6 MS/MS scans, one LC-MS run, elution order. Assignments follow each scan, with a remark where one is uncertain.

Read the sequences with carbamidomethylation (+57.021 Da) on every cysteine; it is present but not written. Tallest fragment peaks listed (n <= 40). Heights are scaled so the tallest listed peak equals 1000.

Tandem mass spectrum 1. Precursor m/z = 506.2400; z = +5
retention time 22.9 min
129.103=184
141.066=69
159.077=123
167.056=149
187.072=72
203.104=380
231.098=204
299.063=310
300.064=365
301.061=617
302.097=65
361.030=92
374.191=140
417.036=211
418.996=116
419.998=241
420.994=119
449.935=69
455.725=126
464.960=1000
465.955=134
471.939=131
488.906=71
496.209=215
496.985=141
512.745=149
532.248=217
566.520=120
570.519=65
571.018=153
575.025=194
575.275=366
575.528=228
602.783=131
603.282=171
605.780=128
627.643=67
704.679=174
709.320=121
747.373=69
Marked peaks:
- 203.10: a(2)
- 231.10: b(2)
- 374.19: y(7)++
- 455.73: y(8)++
- 512.75: y(9)++
- 532.25: y(5)
- 605.78: y(11)++
- 627.64: y(17)+++
- 747.37: y(7)
Plausible peptides:
* TEGETEVKKDEAGENYSKDQGGR - 90%
Elemental formula: C102H163N31O44; Bonds covered: 7 of 22; Measured neutral mass: 2526.164 Da

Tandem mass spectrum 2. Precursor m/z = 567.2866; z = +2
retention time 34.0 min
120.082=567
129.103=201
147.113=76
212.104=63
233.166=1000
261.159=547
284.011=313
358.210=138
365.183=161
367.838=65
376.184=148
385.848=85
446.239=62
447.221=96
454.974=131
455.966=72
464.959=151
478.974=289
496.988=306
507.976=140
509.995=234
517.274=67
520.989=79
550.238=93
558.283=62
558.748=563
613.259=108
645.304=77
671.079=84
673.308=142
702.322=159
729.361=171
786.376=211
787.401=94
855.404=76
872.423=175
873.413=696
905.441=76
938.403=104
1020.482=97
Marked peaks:
- 120.08: immonium F
- 129.10: y(1)-H2O
- 147.11: y(1)
- 212.10: PN internal
- 233.17: a(2)
- 261.16: b(2)
- 365.18: y(7)++
- 376.18: y(3)
- 447.22: y(4)
- 558.28: p-H2O++
- 729.36: y(7)
- 786.38: y(8)
- 855.40: b(9)-NH3
- 872.42: b(9)
- 873.41: y(9)
- 1020.48: y(10)
Plausible peptides:
* LFSGPNAANN[+0.9840]K - 80%
* LFSGPNAAN[+0.9840]NK - 15%
Too few site-determining ions to place the modification firmly.
Measured neutral mass: 1132.559 Da

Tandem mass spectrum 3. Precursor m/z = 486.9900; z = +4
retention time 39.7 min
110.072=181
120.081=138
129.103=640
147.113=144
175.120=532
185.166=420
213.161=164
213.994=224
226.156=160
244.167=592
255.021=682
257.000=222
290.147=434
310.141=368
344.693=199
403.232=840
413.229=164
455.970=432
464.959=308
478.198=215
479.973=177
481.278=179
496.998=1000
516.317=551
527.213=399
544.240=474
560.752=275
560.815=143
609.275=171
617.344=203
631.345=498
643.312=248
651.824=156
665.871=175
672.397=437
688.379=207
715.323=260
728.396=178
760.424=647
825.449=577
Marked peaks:
- 175.12: y(1)
- 290.15: y(2)
- 310.14: DPP internal
- 403.23: y(3)
- 413.23: y(7)++
- 478.20: SM[+15.9949]KD internal
- 516.32: y(4)
- 527.21: b(5)-NH3
- 544.24: b(5)
- 560.75: b(10)++
- 609.28: b(11)++
- 631.35: y(5)
- 643.31: b(6)
- 651.82: y(11)++
- 715.32: b(13)++
- 728.40: y(6)
- 825.45: y(7)
Plausible peptides:
* KDGENVSM[+15.9949]KDPPDLLDR - 99%
Elemental formula: C80H133N23O31S; Bonds covered: 9 of 16; Measured neutral mass: 1943.931 Da

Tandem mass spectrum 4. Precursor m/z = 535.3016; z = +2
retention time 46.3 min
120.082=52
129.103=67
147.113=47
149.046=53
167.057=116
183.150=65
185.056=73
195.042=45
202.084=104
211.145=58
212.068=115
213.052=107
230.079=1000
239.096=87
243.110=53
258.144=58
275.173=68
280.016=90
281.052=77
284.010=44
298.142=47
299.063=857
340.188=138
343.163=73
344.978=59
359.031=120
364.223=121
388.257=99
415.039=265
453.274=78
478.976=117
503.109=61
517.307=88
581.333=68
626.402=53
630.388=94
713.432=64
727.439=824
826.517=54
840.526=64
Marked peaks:
- 129.10: y(1)-H2O
- 147.11: y(1)
- 183.15: LP-CO internal
- 202.08: a(2)
- 211.15: LP internal
- 212.07: b(2)-H2O
- 213.05: b(2)-NH3
- 230.08: b(2)
- 258.14: y(2)-NH3
- 275.17: y(2)
- 340.19: PIQ[+0.9840] internal
- 343.16: b(3)
- 364.22: y(6)++
- 388.26: y(3)
- 453.27: LPIQ[+0.9840] internal
- 517.31: y(4)
- 581.33: PIQ[+0.9840]IQ internal
- 630.39: y(5)
- 727.44: y(6)
- 840.53: y(7)
Plausible peptides:
* DNLPIQ[+0.9840]IQK - 99%
Elemental formula: C47H80N12O16; Bonds covered: 7 of 8; Measured neutral mass: 1068.589 Da

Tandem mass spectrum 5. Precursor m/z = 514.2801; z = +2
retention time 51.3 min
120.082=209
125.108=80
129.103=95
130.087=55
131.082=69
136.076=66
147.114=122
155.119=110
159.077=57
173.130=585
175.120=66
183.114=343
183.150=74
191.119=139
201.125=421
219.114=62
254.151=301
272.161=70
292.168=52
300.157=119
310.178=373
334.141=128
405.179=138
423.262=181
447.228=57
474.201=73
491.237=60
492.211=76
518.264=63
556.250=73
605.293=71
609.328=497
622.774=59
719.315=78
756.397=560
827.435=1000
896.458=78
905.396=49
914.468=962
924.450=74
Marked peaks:
- 120.08: immonium F
- 129.10: y(1)-H2O
- 130.09: y(1)-NH3
- 131.08: SA-CO internal
- 136.08: immonium Y
- 147.11: y(1)
- 159.08: SA internal
- 173.13: a(2)
- 183.11: b(2)-H2O
- 191.12: AF-CO internal
- 201.13: b(2)
- 219.11: AF internal
- 254.15: b(3)-H2O
- 272.16: b(3)
- 292.17: y(2)-H2O
- 300.16: GQ[+0.9840]I internal
- 310.18: y(2)
- 334.14: FGQ[+0.9840] internal
- 405.18: AFGQ[+0.9840] internal
- 423.26: y(3)
- 447.23: FGQ[+0.9840]I internal
- 605.29: b(6)
- 609.33: y(5)
- 756.40: y(6)
- 827.44: y(7)
- 896.46: y(8)-H2O
- 914.47: y(8)
Plausible peptides:
* LSAFGQ[+0.9840]IYK - 99%
Elemental formula: C49H74N10O14; Bonds covered: 7 of 8; Measured neutral mass: 1026.546 Da

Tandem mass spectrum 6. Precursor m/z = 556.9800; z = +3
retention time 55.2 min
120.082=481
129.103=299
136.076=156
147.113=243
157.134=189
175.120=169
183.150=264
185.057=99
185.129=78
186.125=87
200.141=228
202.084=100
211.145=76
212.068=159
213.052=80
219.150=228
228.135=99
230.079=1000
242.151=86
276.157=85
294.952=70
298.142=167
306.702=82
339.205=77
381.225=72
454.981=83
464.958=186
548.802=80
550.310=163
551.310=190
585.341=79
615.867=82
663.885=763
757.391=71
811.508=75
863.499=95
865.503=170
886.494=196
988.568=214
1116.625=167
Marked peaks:
- 129.10: y(1)-H2O
- 147.11: y(1)
- 183.15: LP-CO internal
- 200.14: NL-CO internal
- 202.08: a(2)
- 211.15: LP internal
- 212.07: b(2)-H2O
- 213.05: b(2)-NH3
- 228.14: NL internal
- 230.08: b(2)
- 242.15: IQ internal
- 276.16: y(2)
- 339.21: PIQ internal
- 550.31: y(9)-NH3++
- 551.31: p-NH3+++
- 663.89: y(11)++
- 988.57: y(8)
- 1116.63: y(9)
Plausible peptides:
* DNLPIQIQKLTEEK - 90%
Elemental formula: C73H125N19O25; Bonds covered: 6 of 13; Measured neutral mass: 1667.918 Da

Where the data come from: The sample comes from Homo sapiens. For digestion, trypsin was used. Fragmented using HCD.